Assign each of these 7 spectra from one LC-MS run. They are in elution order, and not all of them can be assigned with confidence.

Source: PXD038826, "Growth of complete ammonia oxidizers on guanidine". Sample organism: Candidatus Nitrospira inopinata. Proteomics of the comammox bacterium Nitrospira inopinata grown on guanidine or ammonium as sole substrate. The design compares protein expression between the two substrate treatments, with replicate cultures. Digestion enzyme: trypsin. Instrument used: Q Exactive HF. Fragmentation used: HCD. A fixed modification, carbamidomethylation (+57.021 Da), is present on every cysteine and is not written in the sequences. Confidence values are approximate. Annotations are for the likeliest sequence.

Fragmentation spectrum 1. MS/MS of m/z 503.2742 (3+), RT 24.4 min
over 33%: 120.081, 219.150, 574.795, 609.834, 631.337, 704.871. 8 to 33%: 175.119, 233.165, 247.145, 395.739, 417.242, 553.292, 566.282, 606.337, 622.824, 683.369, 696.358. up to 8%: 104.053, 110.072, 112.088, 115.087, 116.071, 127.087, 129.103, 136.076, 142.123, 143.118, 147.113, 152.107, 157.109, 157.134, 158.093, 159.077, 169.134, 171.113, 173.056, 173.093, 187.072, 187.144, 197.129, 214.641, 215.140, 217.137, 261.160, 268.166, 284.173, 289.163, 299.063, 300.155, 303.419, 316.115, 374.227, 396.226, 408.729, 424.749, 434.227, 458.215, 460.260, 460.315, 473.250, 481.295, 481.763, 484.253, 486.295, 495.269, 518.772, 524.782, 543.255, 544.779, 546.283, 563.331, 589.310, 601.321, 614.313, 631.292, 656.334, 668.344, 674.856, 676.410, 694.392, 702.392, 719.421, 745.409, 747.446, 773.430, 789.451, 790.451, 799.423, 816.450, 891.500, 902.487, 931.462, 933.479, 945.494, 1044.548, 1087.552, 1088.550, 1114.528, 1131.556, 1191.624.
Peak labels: no ion series assigned
ID: no peptide assigned
Precursor neutral mass: 1506.801 Da

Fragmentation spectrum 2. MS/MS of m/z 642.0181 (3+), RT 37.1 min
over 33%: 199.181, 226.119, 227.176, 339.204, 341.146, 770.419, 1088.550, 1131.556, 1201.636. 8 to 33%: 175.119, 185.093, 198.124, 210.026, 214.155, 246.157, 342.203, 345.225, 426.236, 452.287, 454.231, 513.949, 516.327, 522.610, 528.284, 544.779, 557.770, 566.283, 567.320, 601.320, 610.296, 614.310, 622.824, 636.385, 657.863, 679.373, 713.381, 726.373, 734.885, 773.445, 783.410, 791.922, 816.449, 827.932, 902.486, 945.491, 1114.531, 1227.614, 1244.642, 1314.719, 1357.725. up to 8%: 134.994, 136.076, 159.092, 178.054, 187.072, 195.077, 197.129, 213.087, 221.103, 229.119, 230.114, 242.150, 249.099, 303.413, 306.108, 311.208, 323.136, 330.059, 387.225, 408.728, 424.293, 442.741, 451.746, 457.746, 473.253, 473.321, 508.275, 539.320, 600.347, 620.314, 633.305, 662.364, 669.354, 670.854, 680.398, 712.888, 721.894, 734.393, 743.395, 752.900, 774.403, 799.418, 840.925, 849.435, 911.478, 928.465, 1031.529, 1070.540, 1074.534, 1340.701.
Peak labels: no ion series assigned
ID: no confident match
Precursor neutral mass: 1923.032 Da

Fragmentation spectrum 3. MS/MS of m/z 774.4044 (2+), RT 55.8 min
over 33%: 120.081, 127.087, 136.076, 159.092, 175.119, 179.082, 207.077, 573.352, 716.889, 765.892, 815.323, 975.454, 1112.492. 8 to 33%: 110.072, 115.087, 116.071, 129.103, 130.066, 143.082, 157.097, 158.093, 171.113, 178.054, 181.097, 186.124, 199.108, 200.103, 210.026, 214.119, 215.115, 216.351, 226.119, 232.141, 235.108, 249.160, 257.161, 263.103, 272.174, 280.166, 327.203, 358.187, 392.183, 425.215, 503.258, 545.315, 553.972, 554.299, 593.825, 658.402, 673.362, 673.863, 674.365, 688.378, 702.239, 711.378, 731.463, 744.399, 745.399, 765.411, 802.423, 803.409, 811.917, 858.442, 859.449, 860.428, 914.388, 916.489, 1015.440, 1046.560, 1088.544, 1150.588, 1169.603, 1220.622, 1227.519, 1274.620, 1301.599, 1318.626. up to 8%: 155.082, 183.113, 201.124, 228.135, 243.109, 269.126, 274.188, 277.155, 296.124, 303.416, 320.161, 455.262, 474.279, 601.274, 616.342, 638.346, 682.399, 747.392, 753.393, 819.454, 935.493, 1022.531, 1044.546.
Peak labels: 175.119 -> y1 +R, 274.188 -> y2 +V, 573.352 -> y4 +IW, 688.378 -> y5 +D, 803.409 -> y6 +D, 916.489 -> y7 +I, 593.825 -> y9 2+ +NR, 716.889 -> y11 2+ +FV, 263.103 -> b2 +N[+0.9840]F, 745.399 -> b6, 860.428 -> b7 +D, 975.454 -> b8 +D, 1088.544 -> b9 +I, 1274.620 -> b10 +W, 158.093 -> y1-NH3, 257.161 -> y2-NH3, 1169.603 -> y9-NH3, 235.108 -> a2, 765.892 -> prec-NH3 2+, 120.081 -> immonium F, 159.092 -> immonium W
ID: N[+0.9840]FVNRIDDIWVR [very strong, 99%]
Calculated mass: 1546.7892 Da; Mass error: +3.2 ppm; Share of listed intensity explained: 35%; Bonds covered: 10 of 11; Source protein: Putative Nitrite oxidoreductase, cytochrome c containing membrane subunit (NITINOP_3335, A0A0S4KV82); Protein positions: 347-358; Precursor neutral mass: 1546.794 Da

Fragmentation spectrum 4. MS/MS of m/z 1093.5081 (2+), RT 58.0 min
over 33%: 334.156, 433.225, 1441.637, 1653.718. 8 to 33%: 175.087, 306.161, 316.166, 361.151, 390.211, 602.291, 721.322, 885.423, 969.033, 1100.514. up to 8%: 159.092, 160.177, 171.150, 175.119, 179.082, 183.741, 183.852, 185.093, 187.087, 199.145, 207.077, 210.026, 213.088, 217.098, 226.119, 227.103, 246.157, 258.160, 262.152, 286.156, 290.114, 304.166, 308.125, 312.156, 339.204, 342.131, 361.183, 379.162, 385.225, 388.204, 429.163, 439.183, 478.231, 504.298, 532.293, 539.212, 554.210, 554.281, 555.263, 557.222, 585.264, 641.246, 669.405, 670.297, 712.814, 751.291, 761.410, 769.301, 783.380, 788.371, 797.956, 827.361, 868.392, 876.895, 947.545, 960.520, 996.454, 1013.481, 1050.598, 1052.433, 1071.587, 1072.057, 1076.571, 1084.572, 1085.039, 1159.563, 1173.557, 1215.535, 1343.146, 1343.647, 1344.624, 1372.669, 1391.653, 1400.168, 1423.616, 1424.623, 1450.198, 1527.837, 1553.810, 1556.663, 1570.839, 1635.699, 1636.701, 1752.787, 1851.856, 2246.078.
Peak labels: 175.119 -> y1 +R, 262.152 -> y2 +S, 390.211 -> y3 +Q, 602.291 -> y5 +PD, 788.371 -> y6 +W, 885.423 -> y7 +P, 1013.481 -> y8 +Q, 1100.514 -> y9 +S, 1215.535 -> y10 +D, 1441.637 -> y12 +PE, 721.322 -> y12 2+, 1556.663 -> y13 +D, 1653.718 -> y14 +P, 827.361 -> y14 2+, 1752.787 -> y15 +V, 876.895 -> y15 2+, 1851.856 -> y16 +V, 334.156 -> b2 +FW, 433.225 -> b3 +V, 532.293 -> b4 +V, 585.264 -> y5-NH3, 868.392 -> y7-NH3, 996.454 -> y8-NH3, 1423.616 -> y12-H2O, 1424.623 -> y12-NH3, 712.814 -> y12-NH3 2+, 1635.699 -> y14-H2O, 1636.701 -> y14-NH3, 306.161 -> a2, 504.298 -> a4, 171.150 -> VV-CO internal, 185.093 -> PD-CO internal, 199.145 -> VV internal, 213.088 -> PD internal, 226.119 -> QP internal, 227.103 -> PE internal, 258.160 -> WV-CO internal, 286.156 -> WV internal, 312.156 -> VPD internal, 342.131 -> DPE internal, 385.225 -> WVV internal, 429.163 -> PEDS internal, 439.183 -> PDPE internal, 554.210 -> PDPED internal, 557.222 -> PEDSQ internal, 641.246 -> PDPEDS internal, 159.092 -> immonium W
ID: FWVVPDPEDSQPWPDQSR at M+1 [very strong, 99%]
Calculated mass: 2183.9912 Da; Share of listed intensity explained: 71%; Bonds covered: 14 of 17; Source protein: Putative Efflux transporter, membrane fusion protein (NITINOP_0488, A0A0S4KQK5); Protein positions: 409-426; Precursor neutral mass: 2185.002 Da (M+1 peak)

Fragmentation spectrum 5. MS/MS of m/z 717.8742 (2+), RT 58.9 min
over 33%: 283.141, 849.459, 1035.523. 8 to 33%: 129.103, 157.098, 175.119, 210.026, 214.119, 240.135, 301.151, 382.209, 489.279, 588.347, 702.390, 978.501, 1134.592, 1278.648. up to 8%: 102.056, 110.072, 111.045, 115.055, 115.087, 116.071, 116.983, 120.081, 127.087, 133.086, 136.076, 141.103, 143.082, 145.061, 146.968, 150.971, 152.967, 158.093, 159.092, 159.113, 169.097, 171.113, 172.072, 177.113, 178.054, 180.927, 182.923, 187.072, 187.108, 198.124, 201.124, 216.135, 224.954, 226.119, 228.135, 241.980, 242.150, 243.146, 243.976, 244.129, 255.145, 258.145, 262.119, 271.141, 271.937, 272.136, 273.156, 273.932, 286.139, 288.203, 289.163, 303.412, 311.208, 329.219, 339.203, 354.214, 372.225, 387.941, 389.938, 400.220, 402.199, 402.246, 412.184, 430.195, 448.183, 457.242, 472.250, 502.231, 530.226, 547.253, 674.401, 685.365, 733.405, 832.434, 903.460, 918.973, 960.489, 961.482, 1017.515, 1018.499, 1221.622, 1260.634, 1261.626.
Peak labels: 175.119 -> y1 +R, 289.163 -> y2 +N, 402.246 -> y3 +L, 489.279 -> y4 +S, 588.347 -> y5 +V, 702.390 -> y6 +N, 849.459 -> y7 +F, 978.501 -> y8 +E, 1035.523 -> y9 +G, 1134.592 -> y10 +V, 1221.622 -> y11 +S, 1278.648 -> y12 +G, 157.098 -> b1 +[+43.0058]-L, 214.119 -> b2 +G, 301.151 -> b3 +S, 400.220 -> b4 +V, 457.242 -> b5 +G, 1260.634 -> b12, 158.093 -> y1-NH3, 272.136 -> y2-NH3, 472.250 -> y4-NH3, 685.365 -> y6-NH3, 832.434 -> y7-NH3, 960.489 -> y8-H2O, 961.482 -> y8-NH3, 1017.515 -> y9-H2O, 1018.499 -> y9-NH3, 1261.626 -> y12-NH3, 283.141 -> b3-H2O, 382.209 -> b4-H2O, 129.103 -> a1, 273.156 -> a3, 372.225 -> a4, 145.061 -> GS internal, 159.113 -> SV-CO internal, 169.097 -> SV-H2O internal, 187.072 -> GE internal, 187.108 -> SV internal, 201.124 -> SL internal, 226.119 -> GSV-H2O internal, 228.135 -> LN internal, 244.129 -> GSV internal, 262.119 -> FN internal, 286.139 -> VGE internal, 448.183 -> GEFN internal, 102.056 -> immonium E, 120.081 -> immonium F
ID: [+43.0058]-LGSVGEFNVSLNR [strong, 90%]
Calculated mass: 1433.7263 Da; Mass error: +5.3 ppm; Share of listed intensity explained: 78%; Bonds covered: 12 of 12; Source protein: Putative Variant PEP-CTERM exosortase signal (NITINOP_1869, A0A0S4KU42); Protein positions: 141-153; Precursor neutral mass: 1433.734 Da

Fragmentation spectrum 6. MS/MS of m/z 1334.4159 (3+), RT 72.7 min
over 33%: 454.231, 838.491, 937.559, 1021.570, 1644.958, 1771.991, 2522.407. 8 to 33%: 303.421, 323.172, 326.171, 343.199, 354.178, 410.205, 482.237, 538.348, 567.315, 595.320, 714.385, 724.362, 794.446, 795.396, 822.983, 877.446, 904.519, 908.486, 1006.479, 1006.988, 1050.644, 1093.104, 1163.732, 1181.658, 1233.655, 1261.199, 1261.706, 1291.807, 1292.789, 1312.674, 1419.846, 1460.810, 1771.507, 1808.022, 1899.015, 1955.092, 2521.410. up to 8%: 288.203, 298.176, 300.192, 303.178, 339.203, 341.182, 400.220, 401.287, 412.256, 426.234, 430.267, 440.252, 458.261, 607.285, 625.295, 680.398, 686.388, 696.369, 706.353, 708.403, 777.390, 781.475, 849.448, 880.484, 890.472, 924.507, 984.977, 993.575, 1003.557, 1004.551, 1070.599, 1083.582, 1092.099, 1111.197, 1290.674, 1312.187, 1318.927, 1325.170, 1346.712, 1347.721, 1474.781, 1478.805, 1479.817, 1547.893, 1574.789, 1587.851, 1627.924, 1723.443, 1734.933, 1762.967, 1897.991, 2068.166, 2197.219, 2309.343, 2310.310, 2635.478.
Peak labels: 288.203 -> y2 +LR, 401.287 -> y3 +L, 538.348 -> y4 +H, 781.475 -> y7 +GSV, 838.491 -> y8 +G, 937.559 -> y9 +V, 1050.644 -> y10 +I, 1163.732 -> y11 +I, 1291.807 -> y12 +Q, 1419.846 -> y13 +Q, 1547.893 -> y14 +Q, 1644.958 -> y15 +P, 822.983 -> y15 2+, 1808.022 -> y16 +Y, 904.519 -> y16 2+, 1955.092 -> y17 +F, 2068.166 -> y18 +L, 2197.219 -> y19 +Q[+0.9840], 2310.310 -> y20 +L, 2522.407 -> y22 +PD, 1261.706 -> y22 2+, 2635.478 -> y23 +I, 1723.443 -> y32 2+, 1771.991 -> y33 2+ +P, 300.192 -> b3 +SIV, 458.261 -> b5 +GT, 1478.805 -> b16, 1627.924 -> y15-NH3, 1762.967 -> y33-H2O 2+, 339.203 -> b4-H2O, 440.252 -> b5-H2O, 849.448 -> b9-H2O, 1347.721 -> b15-H2O, 1460.810 -> b16-H2O, 430.267 -> a5, 323.172 -> PPQ internal, 326.171 -> IPD internal, 354.178 -> PQQ internal, 410.205 -> PPQS internal, 482.237 -> PQQQ internal, 595.320 -> PQQQI internal, 708.403 -> PQQQII internal, 1479.817 -> b16 isotope
ID: SIVGTPPQSGGTVALIPDLQ[+0.9840]LFYPQQQIIVGGSVHLLR at M+1 [weak, 60%]; else SIVGTPPQSGGTVALIPDLQLFYPQQQIIVGGSVHLLR at M+2 [very weak, 30%]
The 1 Da shift has two readings: isotope or deamidation.
Source protein: Putative Outer membrane efflux protein (NITINOP_0491, A0A0S4KT17); Protein positions: 130-167; Precursor neutral mass: 4000.226 Da (M+1 peak)

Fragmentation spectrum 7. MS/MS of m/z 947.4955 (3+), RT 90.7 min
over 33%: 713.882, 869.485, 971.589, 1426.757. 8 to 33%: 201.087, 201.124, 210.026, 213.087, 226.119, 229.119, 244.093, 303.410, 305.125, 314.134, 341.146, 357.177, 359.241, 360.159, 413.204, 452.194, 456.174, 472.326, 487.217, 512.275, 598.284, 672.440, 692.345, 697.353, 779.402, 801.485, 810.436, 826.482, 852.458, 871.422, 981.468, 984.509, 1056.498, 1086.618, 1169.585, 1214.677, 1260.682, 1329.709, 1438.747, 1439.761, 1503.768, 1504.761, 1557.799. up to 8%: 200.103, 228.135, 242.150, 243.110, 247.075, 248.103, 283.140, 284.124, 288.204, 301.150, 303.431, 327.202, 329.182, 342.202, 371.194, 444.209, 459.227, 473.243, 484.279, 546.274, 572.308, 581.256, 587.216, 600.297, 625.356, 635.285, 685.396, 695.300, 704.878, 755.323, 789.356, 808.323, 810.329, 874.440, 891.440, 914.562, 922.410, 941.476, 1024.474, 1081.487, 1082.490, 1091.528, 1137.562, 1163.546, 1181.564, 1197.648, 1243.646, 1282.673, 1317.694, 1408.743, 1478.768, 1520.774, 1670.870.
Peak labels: 288.204 -> y2 +LR, 359.241 -> y3 +A, 472.326 -> y4 +L, 672.440 -> y6 +SI, 801.485 -> y7 +E, 914.562 -> y8 +L, 971.589 -> y9 +G, 1086.618 -> y10 +D, 1214.677 -> y11 +Q, 1329.709 -> y12 +D, 1426.757 -> y13 +P, 713.882 -> y13 2+, 1557.799 -> y14 +M, 779.402 -> y14 2+, 1670.870 -> y15 +L, 283.140 -> b3 +ANP, 598.284 -> b6 +TDV, 697.353 -> b7 +V, 810.436 -> b8 +L, 941.476 -> b9 +M, 1056.498 -> b10 +D, 1169.585 -> b11 +I, 1282.673 -> b12 +L, 1197.648 -> y11-NH3, 1408.743 -> y13-H2O, 704.878 -> y13-H2O 2+, 581.256 -> b6-NH3, 201.124 -> SI internal, 213.087 -> PD internal, 229.119 -> DI internal, 244.093 -> DQ internal, 247.075 -> MD internal, 314.134 -> PTD internal, 341.146 -> PDQ internal, 342.202 -> DIL internal, 360.159 -> LMD internal, 413.204 -> PTDV internal, 456.174 -> PDQD internal, 459.227 -> VLMD internal, 473.243 -> LMDI internal, 512.275 -> PTDVV internal, 625.356 -> PTDVVL internal
ID: ANPTDVVLMDILMPDQDGLESILALR at M+1 [very strong, 99%]
Calculated mass: 2838.4507 Da; Share of listed intensity explained: 56%; Bonds covered: 19 of 25; Source protein: Signal transduction response regulator, receiver domain (NITINOP_1102, A0A0S4KRW6); Protein positions: 43-68; Precursor neutral mass: 2839.465 Da (M+1 peak)